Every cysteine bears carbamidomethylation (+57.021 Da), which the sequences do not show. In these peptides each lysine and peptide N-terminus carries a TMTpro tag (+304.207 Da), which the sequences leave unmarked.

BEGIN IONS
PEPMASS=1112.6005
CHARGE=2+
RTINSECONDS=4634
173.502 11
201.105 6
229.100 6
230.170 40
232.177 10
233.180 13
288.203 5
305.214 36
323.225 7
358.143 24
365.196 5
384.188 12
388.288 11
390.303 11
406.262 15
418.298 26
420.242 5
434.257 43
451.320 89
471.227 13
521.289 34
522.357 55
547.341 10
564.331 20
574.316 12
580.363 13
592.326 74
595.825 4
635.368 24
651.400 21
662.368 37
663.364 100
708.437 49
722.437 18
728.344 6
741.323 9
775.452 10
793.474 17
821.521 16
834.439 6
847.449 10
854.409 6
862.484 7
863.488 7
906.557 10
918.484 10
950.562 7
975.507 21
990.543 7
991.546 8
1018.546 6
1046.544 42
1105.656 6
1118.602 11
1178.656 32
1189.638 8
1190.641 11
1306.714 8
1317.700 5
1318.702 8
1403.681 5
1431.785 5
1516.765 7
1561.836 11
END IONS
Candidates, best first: {"ESAAPSAGAPMEIWAK": 0.99}
Elemental formula: C87[13C]14H160N20[15N]4O29S; Intensity explained: 67%; Bond coverage: 13 of 15; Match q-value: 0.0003; From protein: Myosin phosphatase Rho interacting protein (Mprip, A0A0G2JUR5); Position in protein: 1607-1622
Peaks accounted for: 663.36 (b4+); 451.32 (y1+); 592.33 (b3+); 522.36 (y2+); 708.44 (y3+); 434.26 (b1+); 1046.54 (b9+); 305.21 (cleaved tag); 521.29 (b2+); 1178.66 (y7+); 635.37 (a4+); 358.14 (internal PME); 975.51 (b8+); 564.33 (a3+); 821.52 (y4+); 406.26 (a1+); 471.23 (internal PMEI); 574.32 (b3-H2O+); 384.19 (internal PSAGA); 1561.84 (y12+); 847.45 (b6+); 918.48 (b7+); 1306.71 (y9+); 1516.77 (b13+); 950.56 (y5+); 728.34 (internal PMEIWA); 1018.55 (a9+); 201.11 (internal PM-CO); 229.10 (internal PM); 1403.68 (b12+)
Another precursor seems to contribute: IEDLSQQAQLAAAEK [z=2] - 547.34 (b2+); 580.36 (y2+); 651.40 (y3+); 662.37 (b3+); 722.44 (y4+); 775.45 (b4+); 793.47 (y5+); 862.48 (b5+); 906.56 (y6+); 990.54 (b6+); 1105.66 (y8+); 1118.60 (b7+); 1189.64 (b8+); 1317.70 (b9+)

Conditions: The sample was prepared from Rattus norvegicus. Experimental condition: material: whole brain. Protein digestion was performed with trypsin. Run on Orbitrap Fusion, fragmented with HCD.